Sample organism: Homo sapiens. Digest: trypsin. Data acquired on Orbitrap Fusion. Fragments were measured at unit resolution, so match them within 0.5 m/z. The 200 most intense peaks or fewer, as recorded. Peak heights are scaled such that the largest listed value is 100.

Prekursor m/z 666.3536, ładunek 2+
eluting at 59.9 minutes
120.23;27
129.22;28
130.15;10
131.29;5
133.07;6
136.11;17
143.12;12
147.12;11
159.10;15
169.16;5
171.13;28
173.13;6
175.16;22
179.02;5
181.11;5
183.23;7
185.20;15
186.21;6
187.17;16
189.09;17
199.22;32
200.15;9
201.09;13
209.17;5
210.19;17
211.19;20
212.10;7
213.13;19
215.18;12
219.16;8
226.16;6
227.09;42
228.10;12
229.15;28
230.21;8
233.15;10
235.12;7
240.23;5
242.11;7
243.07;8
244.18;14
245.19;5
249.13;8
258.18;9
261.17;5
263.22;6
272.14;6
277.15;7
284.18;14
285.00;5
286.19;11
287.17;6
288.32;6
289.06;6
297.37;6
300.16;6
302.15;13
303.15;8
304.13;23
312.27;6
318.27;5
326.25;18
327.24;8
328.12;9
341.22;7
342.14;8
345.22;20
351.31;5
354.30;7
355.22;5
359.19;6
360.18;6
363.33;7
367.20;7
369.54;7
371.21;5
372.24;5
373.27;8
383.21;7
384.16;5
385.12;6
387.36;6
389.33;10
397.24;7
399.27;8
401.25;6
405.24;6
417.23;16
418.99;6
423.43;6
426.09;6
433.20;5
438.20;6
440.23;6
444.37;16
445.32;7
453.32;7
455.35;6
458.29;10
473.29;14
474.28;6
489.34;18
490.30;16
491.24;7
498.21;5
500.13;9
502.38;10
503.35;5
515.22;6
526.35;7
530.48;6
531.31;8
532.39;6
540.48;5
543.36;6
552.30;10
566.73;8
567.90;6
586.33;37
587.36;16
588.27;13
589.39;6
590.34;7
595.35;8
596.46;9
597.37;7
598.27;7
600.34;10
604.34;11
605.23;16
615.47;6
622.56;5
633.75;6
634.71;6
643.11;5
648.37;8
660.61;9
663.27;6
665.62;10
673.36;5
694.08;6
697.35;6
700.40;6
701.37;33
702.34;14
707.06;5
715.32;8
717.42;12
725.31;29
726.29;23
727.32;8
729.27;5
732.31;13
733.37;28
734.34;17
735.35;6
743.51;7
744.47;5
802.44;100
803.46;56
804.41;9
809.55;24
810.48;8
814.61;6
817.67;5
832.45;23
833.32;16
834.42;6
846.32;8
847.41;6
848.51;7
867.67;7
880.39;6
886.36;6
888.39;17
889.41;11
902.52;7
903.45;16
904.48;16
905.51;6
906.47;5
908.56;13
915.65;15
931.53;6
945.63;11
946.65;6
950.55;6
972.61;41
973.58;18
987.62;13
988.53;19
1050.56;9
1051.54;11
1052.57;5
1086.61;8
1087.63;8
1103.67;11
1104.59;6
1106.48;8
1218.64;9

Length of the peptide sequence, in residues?
11 amino acid residues.

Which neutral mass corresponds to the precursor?
Applying (m/z − 1.00728) × 2 yields 1330.693 Da.

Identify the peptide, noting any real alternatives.
LDLQEQM[Oxidation]LGLR
Posterior probability: 0.99

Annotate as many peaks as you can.
175.16 y1
201.09 a2
211.19 b2-H2O
229.15 b2
288.32 y2
342.14 b3
345.22 y3
453.32 b4-NH3
458.29 y4
605.23 y5
733.37 y6
734.34 y6 isotope
987.62 b8
1103.67 y9
1104.59 y9 isotope
1218.64 y10

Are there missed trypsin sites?
There are none.